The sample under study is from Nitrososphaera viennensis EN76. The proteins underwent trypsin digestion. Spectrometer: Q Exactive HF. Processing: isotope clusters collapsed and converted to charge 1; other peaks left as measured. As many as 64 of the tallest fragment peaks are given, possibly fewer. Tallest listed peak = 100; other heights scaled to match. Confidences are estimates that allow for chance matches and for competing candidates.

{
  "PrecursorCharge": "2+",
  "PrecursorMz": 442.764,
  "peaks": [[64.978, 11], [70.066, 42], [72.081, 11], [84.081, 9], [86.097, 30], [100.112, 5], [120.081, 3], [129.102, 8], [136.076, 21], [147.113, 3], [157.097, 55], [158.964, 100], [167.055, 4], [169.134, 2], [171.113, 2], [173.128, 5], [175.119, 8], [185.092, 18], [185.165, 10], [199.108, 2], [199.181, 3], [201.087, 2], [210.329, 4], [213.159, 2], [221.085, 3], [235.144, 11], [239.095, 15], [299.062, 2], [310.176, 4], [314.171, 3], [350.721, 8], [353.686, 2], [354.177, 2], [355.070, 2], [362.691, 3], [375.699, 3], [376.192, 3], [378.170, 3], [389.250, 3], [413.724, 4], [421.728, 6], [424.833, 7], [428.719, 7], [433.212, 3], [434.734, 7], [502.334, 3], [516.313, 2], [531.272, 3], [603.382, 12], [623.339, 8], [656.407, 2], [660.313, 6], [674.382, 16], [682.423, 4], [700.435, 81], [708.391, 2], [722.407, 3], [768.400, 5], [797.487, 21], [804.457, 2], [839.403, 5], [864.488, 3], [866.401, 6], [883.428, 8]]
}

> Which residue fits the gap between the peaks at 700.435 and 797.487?
The distance between the peaks is 97.052, which fits the residue mass of proline (P), 97.053.

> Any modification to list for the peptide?
No modifications to list.

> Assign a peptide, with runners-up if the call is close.
SPPTLTIR 0.99

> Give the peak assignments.
700.435  y6+
157.097  a2+
70.066  Imm-P
86.097  Imm-L/I
797.487  y7+
185.092  b2+
603.382  y5+
350.721  y6++
175.119  y1+
682.423  y6-H2O+
389.250  y3+
502.334  y4+
171.113  PT-CO internal
199.108  PT internal

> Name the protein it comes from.
Uncharacterized protein (NVIE_014240, A0A060HGA7), residues 60 to 67.